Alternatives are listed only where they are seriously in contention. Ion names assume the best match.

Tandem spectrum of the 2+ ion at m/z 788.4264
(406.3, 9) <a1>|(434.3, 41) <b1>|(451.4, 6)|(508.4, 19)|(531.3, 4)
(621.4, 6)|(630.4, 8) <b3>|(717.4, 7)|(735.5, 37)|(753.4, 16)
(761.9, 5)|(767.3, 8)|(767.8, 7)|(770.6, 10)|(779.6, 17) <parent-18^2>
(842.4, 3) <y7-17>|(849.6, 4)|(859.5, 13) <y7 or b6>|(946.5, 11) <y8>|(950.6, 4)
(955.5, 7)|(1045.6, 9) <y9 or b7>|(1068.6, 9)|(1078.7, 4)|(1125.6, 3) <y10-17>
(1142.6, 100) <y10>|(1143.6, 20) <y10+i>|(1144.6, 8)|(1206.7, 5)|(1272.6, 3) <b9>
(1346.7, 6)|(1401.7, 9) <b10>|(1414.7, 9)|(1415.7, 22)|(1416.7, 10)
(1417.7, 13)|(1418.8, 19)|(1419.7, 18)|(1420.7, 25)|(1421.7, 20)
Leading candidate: [+304.2071]-EPVSAAWVQER (confident)
Elemental formula: C64[13C]7H111N17[15N]2O21
Calculated monoisotopic mass: 1574.8377 Da
Error: +0.3 ppm
Protein match: Transcriptional regulator, MecI family (KY5_0444c, A0A291Q1J5)
Location: 34-44
Protein's organism: Streptomyces formicae
Measured neutral mass: 1574.838 Da
Order taken from the database: P2-V3, S4-Q9

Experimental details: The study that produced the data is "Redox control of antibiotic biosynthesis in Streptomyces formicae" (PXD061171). In terms of species, the sample is from Streptomyces formicae. Enzyme used for proteolysis: trypsin. Measured on Orbitrap Eclipse (CID). Expect fragment mass errors of up to 0.5 m/z.